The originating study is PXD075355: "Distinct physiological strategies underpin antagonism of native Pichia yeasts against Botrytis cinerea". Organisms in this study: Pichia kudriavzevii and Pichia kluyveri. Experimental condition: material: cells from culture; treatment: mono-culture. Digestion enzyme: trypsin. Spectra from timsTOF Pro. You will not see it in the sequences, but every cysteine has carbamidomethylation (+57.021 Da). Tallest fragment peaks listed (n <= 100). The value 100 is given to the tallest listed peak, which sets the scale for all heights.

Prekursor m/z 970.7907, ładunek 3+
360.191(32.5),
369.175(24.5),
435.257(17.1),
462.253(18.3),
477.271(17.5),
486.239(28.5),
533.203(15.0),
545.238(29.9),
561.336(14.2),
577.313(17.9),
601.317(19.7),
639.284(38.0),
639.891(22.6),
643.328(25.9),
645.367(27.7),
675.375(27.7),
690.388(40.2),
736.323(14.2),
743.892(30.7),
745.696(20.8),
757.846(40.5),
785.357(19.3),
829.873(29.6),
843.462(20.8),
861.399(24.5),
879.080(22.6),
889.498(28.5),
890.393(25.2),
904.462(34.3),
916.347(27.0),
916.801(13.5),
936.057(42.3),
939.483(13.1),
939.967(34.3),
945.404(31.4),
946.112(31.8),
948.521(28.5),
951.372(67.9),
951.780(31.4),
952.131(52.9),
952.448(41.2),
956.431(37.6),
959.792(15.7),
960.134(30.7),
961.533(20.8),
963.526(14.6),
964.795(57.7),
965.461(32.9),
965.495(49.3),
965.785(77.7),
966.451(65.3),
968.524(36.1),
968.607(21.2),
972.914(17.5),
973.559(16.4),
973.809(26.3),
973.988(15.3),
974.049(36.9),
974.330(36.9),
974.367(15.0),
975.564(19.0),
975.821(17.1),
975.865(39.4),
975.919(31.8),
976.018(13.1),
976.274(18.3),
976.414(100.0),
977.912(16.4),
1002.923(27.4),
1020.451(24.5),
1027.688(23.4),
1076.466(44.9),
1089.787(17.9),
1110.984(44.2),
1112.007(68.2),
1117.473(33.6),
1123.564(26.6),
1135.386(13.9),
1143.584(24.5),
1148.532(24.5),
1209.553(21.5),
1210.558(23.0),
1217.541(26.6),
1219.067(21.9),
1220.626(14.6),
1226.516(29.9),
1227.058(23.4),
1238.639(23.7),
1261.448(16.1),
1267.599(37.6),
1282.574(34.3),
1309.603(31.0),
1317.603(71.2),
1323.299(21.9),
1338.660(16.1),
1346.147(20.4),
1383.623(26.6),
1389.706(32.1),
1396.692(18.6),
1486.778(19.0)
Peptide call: IYTVNVGNEWVNSGTYDAQTVVDTVK and a calcium ion in place of two protons (+37.947 Da), position not fixed by the fragments
Reliability: 0.40
Measured neutral mass: 2909.350 Da
Fragment ions: 1317.603 is y24^2, 964.795 is p-H2O^3, 1110.984 is y20^2, 690.388 is b6, 360.191 is b3-H2O, 889.498 is y8, 1217.541 is y22^2, 1238.639 is y11, 1396.692 is y13, 462.253 is y4, 477.271 is b4, 1220.626 is y11-H2O